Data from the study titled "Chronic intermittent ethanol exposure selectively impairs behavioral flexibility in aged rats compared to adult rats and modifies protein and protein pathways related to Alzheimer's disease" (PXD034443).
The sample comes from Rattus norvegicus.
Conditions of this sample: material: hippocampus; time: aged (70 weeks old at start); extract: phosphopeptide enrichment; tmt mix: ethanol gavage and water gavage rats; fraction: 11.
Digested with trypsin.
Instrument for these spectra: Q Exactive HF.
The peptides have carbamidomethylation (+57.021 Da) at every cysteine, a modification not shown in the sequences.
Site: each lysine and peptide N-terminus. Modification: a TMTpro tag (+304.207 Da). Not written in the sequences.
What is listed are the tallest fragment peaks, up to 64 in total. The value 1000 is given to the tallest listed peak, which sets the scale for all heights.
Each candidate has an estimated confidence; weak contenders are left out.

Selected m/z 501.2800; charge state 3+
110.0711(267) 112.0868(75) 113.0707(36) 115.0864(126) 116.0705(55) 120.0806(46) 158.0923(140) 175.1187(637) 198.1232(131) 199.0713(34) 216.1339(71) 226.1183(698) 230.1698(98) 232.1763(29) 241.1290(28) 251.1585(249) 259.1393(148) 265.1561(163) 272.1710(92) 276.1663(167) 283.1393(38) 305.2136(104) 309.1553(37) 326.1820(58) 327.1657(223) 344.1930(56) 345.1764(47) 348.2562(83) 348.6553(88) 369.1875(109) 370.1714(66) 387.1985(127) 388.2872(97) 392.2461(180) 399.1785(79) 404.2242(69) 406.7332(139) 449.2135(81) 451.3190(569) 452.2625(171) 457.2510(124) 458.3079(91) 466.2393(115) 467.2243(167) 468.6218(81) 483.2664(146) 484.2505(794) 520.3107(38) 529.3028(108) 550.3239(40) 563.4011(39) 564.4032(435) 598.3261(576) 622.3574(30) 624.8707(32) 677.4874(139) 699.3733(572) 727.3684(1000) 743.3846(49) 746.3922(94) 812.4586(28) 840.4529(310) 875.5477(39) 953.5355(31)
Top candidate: SHS(+79.97)ELLK
Confidence: 0.50
Alternatives: SHS(+79.97)ELIK (0.50)
Measured neutral mass: 1500.818 Da
Assigned peaks under the best match:
  110.0711 immonium H
  265.1561 b(2)^2
  305.2136 intact tag
  348.6553 b(3)^2
  392.2461 b(1)
  451.3190 y(1)
  468.6218 precursor-98^3
  529.3028 b(2)
  564.4032 y(2)
  598.3261 b(3)-98
  677.4874 y(3)
  727.3684 b(4)-98
  840.4529 b(5)-98
  875.5477 y(5)-98
  953.5355 b(6)-98